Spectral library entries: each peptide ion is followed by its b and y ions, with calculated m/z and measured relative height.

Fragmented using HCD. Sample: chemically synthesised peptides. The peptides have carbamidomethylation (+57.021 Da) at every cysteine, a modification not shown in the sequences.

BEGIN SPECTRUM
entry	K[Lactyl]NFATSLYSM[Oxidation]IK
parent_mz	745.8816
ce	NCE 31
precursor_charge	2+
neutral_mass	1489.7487
#;peak_mz;abundance;Ion
1;147.113;1.00;y1
2;260.197;0.16;y2
3;315.166;0.94;b2
4;407.232;0.10;y3
5;429.225;0.11;y7++
6;462.235;0.61;b3
7;494.264;0.50;y4
8;533.272;0.09;b4
9;616.287;0.27;b10++
10;657.328;0.28;y5
11;770.412;0.27;y6
12;857.444;0.24;y7
13;958.491;0.18;y8
14;997.499;0.04;b8
15;1029.529;0.20;y9
16;1176.597;0.33;y10
17;1290.640;0.05;y11
18;1344.650;0.03;b11
END SPECTRUM

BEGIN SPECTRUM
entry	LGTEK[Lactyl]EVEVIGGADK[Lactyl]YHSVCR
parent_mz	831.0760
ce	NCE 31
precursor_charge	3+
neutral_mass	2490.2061
#;peak_mz;abundance;Ion
1;171.113;0.68;b2
2;175.119;1.00;y1
3;272.160;0.63;b3
4;401.203;0.43;b4
5;479.740;0.05;b8++
6;601.319;0.25;b5
7;632.791;0.27;y10++
8;661.301;0.72;y11++
9;678.356;0.08;b13++
10;717.843;0.03;y12++
11;730.362;0.27;b6
12;829.430;0.12;b7
13;917.459;0.07;b16++
14;945.954;0.07;y16++
15;958.473;0.41;b8
16;1057.541;0.20;b9
17;1136.515;0.02;y8
18;1170.625;0.01;b10
19;1189.568;0.06;y20++
20;1207.552;0.01;y9
21;1264.574;0.26;y10
22;1284.668;0.05;b12
23;1321.595;0.47;y11
24;1434.679;0.05;y12
END SPECTRUM

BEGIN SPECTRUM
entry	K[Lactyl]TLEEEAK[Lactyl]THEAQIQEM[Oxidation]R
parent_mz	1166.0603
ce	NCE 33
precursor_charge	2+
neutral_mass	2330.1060
#;peak_mz;abundance;Ion
1;175.119;1.00;y1
2;302.171;0.77;b2
3;322.154;0.60;y2
4;415.255;0.66;b3
5;451.197;0.52;y3
6;544.298;0.45;b4
7;579.255;0.33;y4
8;673.340;0.28;b5
9;873.420;0.47;b7
10;891.435;0.55;y7
11;1020.478;0.35;y8
12;1157.537;0.76;y9
13;1258.584;0.63;y10
14;1440.685;0.44;b11
15;1458.701;0.32;y11
END SPECTRUM

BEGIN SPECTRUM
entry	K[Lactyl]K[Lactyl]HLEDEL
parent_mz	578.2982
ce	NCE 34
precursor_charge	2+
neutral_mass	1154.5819
#;peak_mz;abundance;Ion
1;132.102;0.40;y1
2;261.145;0.02;y2
3;326.195;0.05;b4++
4;376.171;0.01;y3
5;390.716;0.24;b5++
6;401.239;0.18;b2
7;448.230;1.00;b6++
8;505.214;0.01;y4
9;512.751;0.12;b7++
10;538.298;0.94;b3
11;651.382;0.31;b4
12;755.357;0.02;y6
13;780.425;0.42;b5
14;895.452;0.74;b6
15;1024.495;0.45;b7
END SPECTRUM

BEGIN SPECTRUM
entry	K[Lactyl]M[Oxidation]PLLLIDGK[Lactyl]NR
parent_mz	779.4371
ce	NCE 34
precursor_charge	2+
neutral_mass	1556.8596
#;peak_mz;abundance;Ion
1;175.119;0.12;y1
2;289.162;0.02;y2
3;348.159;0.18;b2
4;546.299;0.28;y4
5;558.296;0.04;b4
6;605.861;0.07;y10++
7;661.326;0.12;y5
8;679.379;0.05;y11++
9;774.410;0.19;y6
10;887.495;0.25;y7
11;1000.579;0.21;y8
12;1113.663;0.04;y9
13;1210.715;1.00;y10
14;1357.751;0.03;y11
END SPECTRUM

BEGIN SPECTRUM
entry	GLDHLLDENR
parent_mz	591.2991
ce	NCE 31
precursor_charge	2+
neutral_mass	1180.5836
#;peak_mz;abundance;Ion
1;171.113;0.31;b2
2;175.119;0.80;y1
3;286.140;0.06;b3
4;289.162;0.83;y2
5;325.187;0.04;b6++
6;418.204;0.41;y3
7;423.199;0.30;b4
8;448.733;0.20;y7++
9;533.231;0.37;y4
10;536.283;0.27;b5
11;646.315;1.00;y5
12;649.367;0.08;b6
13;759.400;0.53;y6
14;764.394;0.25;b7
15;893.436;0.11;b8
16;896.458;0.09;y7
17;1011.485;0.11;y8
END SPECTRUM

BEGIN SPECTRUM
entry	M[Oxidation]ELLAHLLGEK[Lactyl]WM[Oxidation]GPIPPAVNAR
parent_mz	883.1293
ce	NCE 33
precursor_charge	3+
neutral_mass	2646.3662
#;peak_mz;abundance;Ion
1;175.119;0.13;y1
2;246.156;0.05;y2
3;277.085;0.05;b2
4;314.182;0.06;y6++
5;360.199;0.05;y3
6;362.709;0.38;y7++
7;390.169;0.08;b3
8;459.267;0.04;y4
9;503.253;0.02;b4
10;530.305;0.03;y5
11;574.291;0.03;b5
12;627.357;0.17;y6
13;662.352;0.03;b11++
14;662.845;0.03;y12++
15;711.349;0.06;b6
16;724.410;1.00;y7
17;755.392;0.02;b12++
18;824.433;0.09;b7
19;828.910;0.03;b13++
20;837.494;0.04;y8
21;857.421;0.02;b14++
22;934.547;0.30;y9
23;937.518;0.14;b8
24;991.568;0.54;y10
25;994.539;0.05;b9
26;1123.582;0.13;b10
27;1138.604;0.10;y11
28;1201.616;0.09;b21++
29;1323.698;0.17;b11
30;1324.683;0.12;y12
31;1509.777;0.04;b12
32;1524.799;0.01;y13
33;1656.812;0.02;b13
34;1713.834;0.02;b14
END SPECTRUM